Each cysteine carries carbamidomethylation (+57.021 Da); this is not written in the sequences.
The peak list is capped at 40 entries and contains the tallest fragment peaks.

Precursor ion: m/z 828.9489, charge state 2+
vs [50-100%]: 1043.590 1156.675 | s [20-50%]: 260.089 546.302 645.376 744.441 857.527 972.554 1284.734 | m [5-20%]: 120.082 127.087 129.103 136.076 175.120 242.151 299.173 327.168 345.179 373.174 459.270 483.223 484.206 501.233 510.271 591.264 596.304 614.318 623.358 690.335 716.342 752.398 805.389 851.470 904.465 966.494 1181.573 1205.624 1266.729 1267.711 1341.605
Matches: {"SDGLQIADLVVSAVNR": "99%"}
Calculated mass: 1655.8842 Da | Error: -0.6 ppm | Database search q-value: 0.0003 | Measured neutral mass: 1655.883 Da | Order taken from the database: S1-G3, A13-N15
Annotation: 175.120 is y1+; 459.270 is y4+; 546.302 is y5+; 645.376 is y6+; 744.441 is y7+; 857.527 is y8+; 972.554 is y9+; 1043.590 is y10+; 1156.675 is y11+; 1284.734 is y12+; 260.089 is b3+; 373.174 is b4+; 501.233 is b5+; 614.318 is b6+; 1266.729 is y12-H2O+; 1267.711 is y12-NH3+; 483.223 is b5-H2O+; 484.206 is b5-NH3+; 596.304 is b6-H2O+; 345.179 is a4+; 242.151 is internal-LQ; 299.173 is internal-GLQ

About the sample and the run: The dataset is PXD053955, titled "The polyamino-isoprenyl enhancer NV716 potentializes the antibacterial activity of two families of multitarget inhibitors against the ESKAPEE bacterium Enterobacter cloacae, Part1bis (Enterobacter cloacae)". Species: Enterobacter cloacae. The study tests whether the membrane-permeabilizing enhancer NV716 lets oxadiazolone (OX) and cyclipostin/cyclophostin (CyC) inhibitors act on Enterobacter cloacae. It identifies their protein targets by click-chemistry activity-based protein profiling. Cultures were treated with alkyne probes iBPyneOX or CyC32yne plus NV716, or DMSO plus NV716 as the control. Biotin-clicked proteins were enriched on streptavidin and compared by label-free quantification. The sample: strain: ATCC 23355; material: cell lysate; extract: streptavidin enrichment of click-labelled proteins. The peptides come from proteins digested with trypsin. For these measurements the instrument was Q Exactive Plus. The software merged each recognised isotope cluster into one peak at charge 1.